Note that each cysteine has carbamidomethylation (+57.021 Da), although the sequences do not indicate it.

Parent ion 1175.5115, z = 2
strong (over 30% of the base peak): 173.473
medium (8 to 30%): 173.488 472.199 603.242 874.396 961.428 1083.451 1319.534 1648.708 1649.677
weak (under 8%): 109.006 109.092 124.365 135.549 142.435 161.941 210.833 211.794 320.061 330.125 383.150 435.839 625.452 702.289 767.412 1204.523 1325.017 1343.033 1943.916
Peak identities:
ion	m/z
y7	874.396
y8	961.428
y10	1204.523
y11	1319.534
y14	1648.708
b5	472.199
b6	603.242
b4-H2O	383.150
AEE internal	330.125
Putative peptide: AAEEAMVSELDENSPGTEWER
Match confidence: 0.90
Close rivals: none close
Modified residues: none
Chemical formula: C97H148N26O40S
Calculated monoisotopic mass: 2349.0067 Da
Share of listed intensity explained: 29%
Bonds covered: 7 of 20
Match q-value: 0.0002
Observed mass: 2349.008 Da
Residues the ladder does not order: A1-A5, S8-L10, E12-N13, P15-R21

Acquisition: Organism: Labeo rohita. Protein digestion was performed with trypsin. Spectra were recorded on Orbitrap Fusion using HCD fragmentation.